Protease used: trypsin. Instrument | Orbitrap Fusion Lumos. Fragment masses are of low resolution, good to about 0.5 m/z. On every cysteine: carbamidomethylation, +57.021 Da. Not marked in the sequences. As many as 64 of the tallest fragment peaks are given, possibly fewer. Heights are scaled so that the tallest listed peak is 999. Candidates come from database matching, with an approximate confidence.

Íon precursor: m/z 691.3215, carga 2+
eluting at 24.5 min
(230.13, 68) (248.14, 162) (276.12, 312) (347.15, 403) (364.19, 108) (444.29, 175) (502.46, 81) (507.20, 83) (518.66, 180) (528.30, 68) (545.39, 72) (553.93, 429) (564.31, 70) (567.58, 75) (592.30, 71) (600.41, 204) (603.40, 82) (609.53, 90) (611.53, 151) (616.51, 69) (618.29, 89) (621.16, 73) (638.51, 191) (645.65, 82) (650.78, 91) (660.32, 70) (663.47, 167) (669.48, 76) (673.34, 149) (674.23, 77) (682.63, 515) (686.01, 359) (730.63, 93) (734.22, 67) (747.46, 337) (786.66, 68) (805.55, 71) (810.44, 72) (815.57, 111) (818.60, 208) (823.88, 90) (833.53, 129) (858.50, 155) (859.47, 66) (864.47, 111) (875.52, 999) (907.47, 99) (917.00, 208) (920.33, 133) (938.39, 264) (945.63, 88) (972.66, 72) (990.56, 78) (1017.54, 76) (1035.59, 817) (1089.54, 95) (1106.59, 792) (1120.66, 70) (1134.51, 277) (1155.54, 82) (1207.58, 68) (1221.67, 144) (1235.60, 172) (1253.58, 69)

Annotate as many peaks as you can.
- 444.29: y4
- 600.41: y5 +R
- 747.46: y6 +F
- 818.60: y7 +A
- 875.52: y8 +G
- 1035.59: y9 +C
- 1106.59: y10 +A
- 553.93: y10++
- 1221.67: y11 +D
- 611.53: y11++
- 276.12: b2 +CD
- 347.15: b3 +A
- 507.20: b4 +C
- 564.31: b5 +G
- 938.39: b8 +AFR
- 1134.51: b10 +PV
- 1235.60: b11 +T
- 618.29: b11++
- 230.13: y2-H2O
- 858.50: y8-NH3
- 1089.54: y10-NH3
- 920.33: b8-H2O
- 1207.58: a11
- 248.14: y2 or a2
- 682.63: precursor-H2O++
- 859.47: y8-NH3 isotope

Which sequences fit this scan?
1) CDACGAFRPVTK [99%]

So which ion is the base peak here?
The signal at m/z 875.52 is annotated y8: the last 8 residues (GAFRPVTK), charge 1+.

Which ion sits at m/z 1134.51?
m/z: 1134.51 | Ion: b10 | Description: the first 10 residues (CDACGAFRPV), charge 1+

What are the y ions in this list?
y4, y5, y6, y7, y8, y9, y10 and y11.